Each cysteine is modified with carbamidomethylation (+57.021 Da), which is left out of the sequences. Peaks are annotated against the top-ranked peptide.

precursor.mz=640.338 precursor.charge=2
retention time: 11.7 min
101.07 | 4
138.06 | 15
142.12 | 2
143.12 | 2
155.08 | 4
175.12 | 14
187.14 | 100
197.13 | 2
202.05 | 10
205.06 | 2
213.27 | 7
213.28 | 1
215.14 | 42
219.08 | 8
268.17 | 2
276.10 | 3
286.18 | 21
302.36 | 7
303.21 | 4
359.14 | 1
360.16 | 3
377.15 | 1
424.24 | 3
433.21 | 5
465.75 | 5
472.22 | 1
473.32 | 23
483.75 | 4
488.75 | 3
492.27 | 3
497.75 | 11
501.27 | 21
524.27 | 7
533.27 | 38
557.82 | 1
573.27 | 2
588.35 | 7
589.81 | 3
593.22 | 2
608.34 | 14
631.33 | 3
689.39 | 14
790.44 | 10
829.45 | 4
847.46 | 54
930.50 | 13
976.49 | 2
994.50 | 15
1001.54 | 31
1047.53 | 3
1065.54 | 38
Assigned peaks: 175.12: y1, 187.14: a2, 197.13: b2-H2O, 205.06: int M[+15.9949]G, 215.14: b2, 219.08: int AM[+15.9949], 268.17: b3-H2O, 276.10: int AM[+15.9949]G, 286.18: b3, 303.21: y2, 377.15: int AM[+15.9949]GT, 424.24: y8²⁺, 433.21: b4, 465.75: y9-CH4SO²⁺, 472.22: b5-H2O, 473.32: y4, 488.75: y9-H2O²⁺, 497.75: y9²⁺, 501.27: y10-CH4SO²⁺, 524.27: y10-H2O²⁺, 533.27: y10²⁺, 557.82: y11-CH4SO²⁺, 573.27: b6-H2O, 588.35: y5, 589.81: y11²⁺, 608.34: precursor-CH4SO²⁺, 631.33: precursor-H2O²⁺, 689.39: y6, 790.44: y7, 829.45: y8-H2O, 847.46: y8, 930.50: y9-CH4SO, 976.49: y9-H2O, 994.50: y9, 1001.54: y10-CH4SO, 1047.53: y10-H2O, 1065.54: y10
Candidate sequences: {"TIAM[+15.9949]GTTDGLKR": "high, 99%"}
Formula: C52H94N16O19S
Monoisotopic mass: 1278.6602 Da
Backbone bonds with an ion: 10 of 11
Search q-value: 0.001
Species: Legionella pneumophila
Precursor neutral mass: 1278.661 Da
Stretches of unproven order: G9-L10

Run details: Species: Legionella pneumophila. Protein cleavage by trypsin. Which instrument and fragmentation? Q Exactive and HCD.